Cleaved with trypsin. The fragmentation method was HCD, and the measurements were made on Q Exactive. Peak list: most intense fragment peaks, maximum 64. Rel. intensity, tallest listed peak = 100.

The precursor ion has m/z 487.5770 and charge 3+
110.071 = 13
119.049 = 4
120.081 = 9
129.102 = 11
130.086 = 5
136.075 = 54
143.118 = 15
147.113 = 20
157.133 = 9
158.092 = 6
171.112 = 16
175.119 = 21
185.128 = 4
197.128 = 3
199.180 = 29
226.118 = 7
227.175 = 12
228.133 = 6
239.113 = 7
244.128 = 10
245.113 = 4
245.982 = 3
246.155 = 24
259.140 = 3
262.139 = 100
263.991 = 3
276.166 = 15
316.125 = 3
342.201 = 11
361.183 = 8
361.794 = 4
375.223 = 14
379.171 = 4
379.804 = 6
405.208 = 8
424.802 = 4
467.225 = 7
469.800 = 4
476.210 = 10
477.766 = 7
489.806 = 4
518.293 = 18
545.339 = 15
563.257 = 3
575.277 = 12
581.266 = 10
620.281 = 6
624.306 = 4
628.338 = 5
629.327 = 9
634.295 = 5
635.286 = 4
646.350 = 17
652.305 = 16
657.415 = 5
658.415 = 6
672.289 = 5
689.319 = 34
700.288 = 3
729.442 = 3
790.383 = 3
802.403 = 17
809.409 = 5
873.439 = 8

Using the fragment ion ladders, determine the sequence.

For precursor m/z 487.5770 and charge 3+: neutral mass 1459.709 Da.

From a start of water plus a proton (19.018), the y ions read from the C-terminal end:
y1 175.119: +156.101 = R
y2 276.166: +101.047 = T
y3 405.208: +129.042 = E
y4 518.293: +113.085 = L/I
y5 646.350: +128.057 = Q
y6 809.409: +163.059 = Y
Subtract the last y ion from the whole peptide (MH+): 651.31 = a stretch that the mass alone does not identify

Here is the b series, read from the N-terminus and starting from a proton (1.007):
b2 239.113: +238.106 = a gap that could be H + T
b4 467.225: +228.112 = a gap that could be D + L/I, or E + V, or M + P
b5 581.266: +114.041 = N
b6 652.305: +71.039 = A

Reading, N- to C-terminus: [238.106][228.112]NAYQLETR (unresolved stretches are given as masses). L is written for L/I.

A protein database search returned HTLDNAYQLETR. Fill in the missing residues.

238.106 Da is HT, whose residues add up to 238.107.
228.112 Da is LD, whose residues add up to 228.111.
Peptide mass: 1459.706 Da (calculated).

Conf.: very high
Fragment ions:
ion	m/z
y1	175.119
y2	276.166
y3	405.208
y4	518.293
y5	646.350
y6	809.409
b2	239.113
b4	467.225
b5	581.266
b6	652.305
y1-NH3	158.092
y2-NH3	259.140
y5-H2O	628.338
y5-NH3	629.327
b5-H2O	563.257
b6-H2O	634.295
a6	624.306
imm(H)	110.071
imm(Y)	136.075